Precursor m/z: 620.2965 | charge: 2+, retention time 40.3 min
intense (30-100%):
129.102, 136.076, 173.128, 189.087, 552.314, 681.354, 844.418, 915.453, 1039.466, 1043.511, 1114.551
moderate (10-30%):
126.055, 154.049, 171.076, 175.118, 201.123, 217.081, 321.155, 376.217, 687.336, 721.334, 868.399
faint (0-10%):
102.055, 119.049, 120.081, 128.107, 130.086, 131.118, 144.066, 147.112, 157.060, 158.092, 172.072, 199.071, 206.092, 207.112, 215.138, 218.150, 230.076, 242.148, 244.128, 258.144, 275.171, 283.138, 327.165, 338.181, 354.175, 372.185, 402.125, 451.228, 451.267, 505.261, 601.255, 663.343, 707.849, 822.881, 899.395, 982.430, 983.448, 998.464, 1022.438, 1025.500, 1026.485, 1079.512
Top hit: SLGNFTDETGAK [99%]
Theoretical neutral mass: 1238.5779 Da; Mass error: +0.4 ppm; Share of listed intensity explained: 36%; Residues whose order the peaks leave open: S1-L2, T6-D7
Marked peaks: 147.11: y(1)+; 218.15: y(2)+; 275.17: y(3)+; 376.22: y(4)+; 505.26: y(5)+; 721.33: y(7)+; 868.40: y(8)+; 1039.47: y(10)+; 201.12: b(2)+; 258.14: b(3)+; 372.19: b(4)+; 1022.44: b(10)+; 129.10: y(1)-H2O+; 130.09: y(1)-NH3+; 354.18: b(4)-H2O+; 173.13: a(2)+; 102.06: imm E; 120.08: imm F
Looks chimeric with: SENDGDKAQAYETLYR, 3+, precursor 620.62. Ions: 175.12: y(1)+; 217.08: b(2)+; 338.18: y(2)+; 451.27: y(3)+; 552.31: y(4)+; 681.35: y(5)+; 844.42: y(6)+; 915.45: y(7)+; 1043.51: y(8)+; 1114.55: y(9)+

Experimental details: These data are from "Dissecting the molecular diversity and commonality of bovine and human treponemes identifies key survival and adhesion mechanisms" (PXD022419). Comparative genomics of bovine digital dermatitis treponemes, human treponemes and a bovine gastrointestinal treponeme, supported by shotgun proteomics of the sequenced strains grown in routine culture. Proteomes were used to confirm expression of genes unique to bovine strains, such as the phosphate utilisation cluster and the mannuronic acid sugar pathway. Experimental condition: material: cell pellet. The proteins were cleaved with trypsin. Recorded on Q Exactive.